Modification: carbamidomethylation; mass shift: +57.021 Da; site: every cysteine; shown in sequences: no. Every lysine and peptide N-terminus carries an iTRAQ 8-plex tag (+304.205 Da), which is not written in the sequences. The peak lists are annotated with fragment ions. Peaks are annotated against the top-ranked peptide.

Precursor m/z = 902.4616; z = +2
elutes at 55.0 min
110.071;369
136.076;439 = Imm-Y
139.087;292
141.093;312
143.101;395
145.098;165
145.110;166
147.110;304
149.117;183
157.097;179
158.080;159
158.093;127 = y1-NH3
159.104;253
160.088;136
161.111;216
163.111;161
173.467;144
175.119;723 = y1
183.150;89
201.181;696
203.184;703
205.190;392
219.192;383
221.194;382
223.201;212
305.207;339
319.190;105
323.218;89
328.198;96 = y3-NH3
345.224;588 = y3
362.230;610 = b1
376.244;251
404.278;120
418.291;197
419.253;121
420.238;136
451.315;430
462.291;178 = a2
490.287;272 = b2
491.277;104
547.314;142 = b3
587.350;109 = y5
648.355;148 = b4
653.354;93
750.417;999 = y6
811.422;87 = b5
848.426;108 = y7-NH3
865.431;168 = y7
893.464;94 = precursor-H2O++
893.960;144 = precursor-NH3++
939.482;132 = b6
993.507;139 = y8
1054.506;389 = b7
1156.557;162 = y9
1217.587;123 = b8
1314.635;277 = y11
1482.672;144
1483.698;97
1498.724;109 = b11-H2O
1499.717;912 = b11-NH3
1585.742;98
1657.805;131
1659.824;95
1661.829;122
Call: GQGTYQDYLEGLR
Posterior probability: 0.99
Mods: only the fixed ones
Elemental formula: C72[13C]7H122N21[15N]O26
Monoisotopic mass: 1802.9106 Da
Precursor error: -1.1 ppm
Matched intensity: 45%
Backbone bonds with an ion: 10 of 12
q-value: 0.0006
From protein: Myosin light chain 6B (MYL6B, A0A8D0SAV9)
Position in protein: 155-167
Neutral mass: 1802.909 Da
Cleavage: one end was not made by the enzyme

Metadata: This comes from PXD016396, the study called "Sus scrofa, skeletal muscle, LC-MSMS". Species of origin: Sus scrofa domesticus. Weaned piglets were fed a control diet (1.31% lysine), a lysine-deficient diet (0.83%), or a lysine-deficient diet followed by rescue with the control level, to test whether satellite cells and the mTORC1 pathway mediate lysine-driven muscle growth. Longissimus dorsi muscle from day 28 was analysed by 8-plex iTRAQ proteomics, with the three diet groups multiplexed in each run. The sample: run type: fraction series; strain: Duroc x Landrace x Large White crossbred; material: longissimus dorsi skeletal muscle; multiplexed diets: control (1.31% lysine), lysine deficiency (0.83% lysine), lysine rescue, pooled reference; fraction: 14. The proteins underwent trypsin digestion. Peptides were fragmented with HCD and the spectra were recorded on Orbitrap Fusion.